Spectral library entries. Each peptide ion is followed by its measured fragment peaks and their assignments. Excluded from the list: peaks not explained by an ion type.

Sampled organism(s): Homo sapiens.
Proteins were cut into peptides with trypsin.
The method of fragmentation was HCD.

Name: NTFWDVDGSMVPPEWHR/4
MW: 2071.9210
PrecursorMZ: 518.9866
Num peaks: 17
104.053 17 immonium M
120.081 38 immonium F
159.092 7 immonium W
175.119 14 y1
188.103 9 a2
216.098 13 b2
260.088 10 DGS internal
345.156 8 b3-H2O
362.680 22 y5²⁺
363.166 7 b3
411.207 100 y6²⁺
449.183 10 FWD internal
498.258 9 y3
627.301 8 y4
664.272 9 b5
724.354 46 y5
821.406 72 y6
Posterior probability: 0.99